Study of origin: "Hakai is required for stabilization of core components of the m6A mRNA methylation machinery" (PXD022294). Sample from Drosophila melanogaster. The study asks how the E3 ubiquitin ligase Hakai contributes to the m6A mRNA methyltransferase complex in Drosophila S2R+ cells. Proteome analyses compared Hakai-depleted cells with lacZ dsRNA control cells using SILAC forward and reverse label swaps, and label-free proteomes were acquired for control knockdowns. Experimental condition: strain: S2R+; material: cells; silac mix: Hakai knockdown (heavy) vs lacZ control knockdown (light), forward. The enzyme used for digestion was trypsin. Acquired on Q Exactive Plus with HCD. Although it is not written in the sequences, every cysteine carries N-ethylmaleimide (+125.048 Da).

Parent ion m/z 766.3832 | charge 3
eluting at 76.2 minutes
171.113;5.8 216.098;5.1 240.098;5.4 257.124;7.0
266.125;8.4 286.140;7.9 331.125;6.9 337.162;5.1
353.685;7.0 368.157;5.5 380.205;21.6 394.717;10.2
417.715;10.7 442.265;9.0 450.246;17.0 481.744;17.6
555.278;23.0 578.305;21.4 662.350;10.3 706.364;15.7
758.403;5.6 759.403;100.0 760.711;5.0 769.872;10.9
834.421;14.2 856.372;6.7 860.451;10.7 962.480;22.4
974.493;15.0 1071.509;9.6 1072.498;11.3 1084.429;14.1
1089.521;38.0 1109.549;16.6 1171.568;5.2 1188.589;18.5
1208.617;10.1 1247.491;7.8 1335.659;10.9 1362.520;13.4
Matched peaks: y4 442.27; y6 +GY 662.35; y7 +P 759.40; y7++ 380.21; y8 +T 860.45; y9 +N 974.49; y10 +D 1089.52; y11 +V 1188.59; y12 +F 1335.66; b2 +HQ 266.13; b3 +A 337.16; b4 +L 450.25; b5 +Q 578.31; b6 +Q 706.36; b6++ 353.69; b7 +Q 834.42; b7++ 417.72; b8 +Q 962.48; b8++ 481.74; b9 +F 1109.55; b9++ 555.28; b10 +V 1208.62; b13++ +DNT 769.87; y10-H2O 1071.51; y10-NH3 1072.50; y11-NH3 1171.57; precursor-NH3+++ 760.71; int NT 216.10; int QQ 257.12; int DNT 331.13
Candidates, best first: {"HQALQQQQFVDNTPGYGSLR[Label:13C(6)15N(4)]": "99%"}
Calculated mass: 2296.1224 Da | Explained intensity: 85% | Backbone bonds with an ion: 14 of 19